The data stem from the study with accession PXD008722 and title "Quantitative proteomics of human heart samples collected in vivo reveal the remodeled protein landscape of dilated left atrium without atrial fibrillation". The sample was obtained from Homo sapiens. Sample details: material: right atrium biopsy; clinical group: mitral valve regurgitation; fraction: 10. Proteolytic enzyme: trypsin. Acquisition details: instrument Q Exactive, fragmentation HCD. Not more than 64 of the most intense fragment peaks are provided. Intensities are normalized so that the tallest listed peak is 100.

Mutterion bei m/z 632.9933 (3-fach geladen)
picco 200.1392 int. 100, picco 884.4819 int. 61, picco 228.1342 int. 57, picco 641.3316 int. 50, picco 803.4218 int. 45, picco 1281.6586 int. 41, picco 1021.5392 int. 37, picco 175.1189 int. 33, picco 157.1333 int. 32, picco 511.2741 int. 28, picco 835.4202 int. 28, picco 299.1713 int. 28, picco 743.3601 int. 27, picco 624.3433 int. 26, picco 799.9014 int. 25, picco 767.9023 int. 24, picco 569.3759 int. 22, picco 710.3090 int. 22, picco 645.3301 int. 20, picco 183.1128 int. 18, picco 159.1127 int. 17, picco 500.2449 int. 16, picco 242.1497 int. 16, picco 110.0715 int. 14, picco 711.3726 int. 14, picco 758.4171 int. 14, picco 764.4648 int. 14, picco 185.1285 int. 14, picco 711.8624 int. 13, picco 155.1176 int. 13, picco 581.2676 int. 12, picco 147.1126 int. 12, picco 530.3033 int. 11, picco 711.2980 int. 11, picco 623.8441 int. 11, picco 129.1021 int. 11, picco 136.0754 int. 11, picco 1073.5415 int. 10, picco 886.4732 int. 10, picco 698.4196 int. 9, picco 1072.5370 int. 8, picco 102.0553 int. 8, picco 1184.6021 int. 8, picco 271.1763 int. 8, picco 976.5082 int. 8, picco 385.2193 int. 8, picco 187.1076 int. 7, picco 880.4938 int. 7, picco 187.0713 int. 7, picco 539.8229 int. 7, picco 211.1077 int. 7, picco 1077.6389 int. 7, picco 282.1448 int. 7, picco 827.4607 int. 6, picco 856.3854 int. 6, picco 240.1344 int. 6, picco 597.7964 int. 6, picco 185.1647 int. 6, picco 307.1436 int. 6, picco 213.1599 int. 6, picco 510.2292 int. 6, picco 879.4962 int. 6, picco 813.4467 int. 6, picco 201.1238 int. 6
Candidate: NLALGM(+15.99)PYHGEEPLALR
How sure: 99%
Mods: oxidation on M6 | Precursor error: +0.9 ppm | Intensity explained: 66% | Cleavages seen: 11 of 16 | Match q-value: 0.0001 | Protein match: Isoform 2 of Spectrin beta chain, erythrocytic (SPTB, P11277-2) | Residues: 2223-2239 | Organism: Homo sapiens | Neutral mass: 1895.958 Da | Residues the ladder does not order: N1-L2, G5-M6, P13-L16
Assignments: 102.0553 imm. E | 110.0715 imm. H | 136.0754 imm. Y | 157.1333 int. LA-CO | 175.1189 y1 | 185.1285 int. LA | 187.0713 int. GE | 200.1392 a2 | 211.1077 b2-NH3 | 228.1342 b2 | 242.1497 int. ALG | 271.1763 a3 | 282.1448 b3-NH3 | 299.1713 b3 | 511.2741 y9++ | 569.3759 y5 | 641.3316 y11++ | 698.4196 y6 | 743.3601 y13++ | 767.9023 y14-CH4SO++ | 799.9014 y14++ | 803.4218 y15-CH4SO++ | 827.4607 y7 | 835.4202 y15++ | 884.4819 y8 | 1021.5392 y9 | 1184.6021 y10 | 1281.6586 y11
Likely also present: RLDDSLLYLR, 2+, precursor 632.36. Ions: 385.2193 b3 | 500.2449 b4 | 764.4648 y6 | 813.4467 b7 | 879.4962 y7 | 976.5082 b8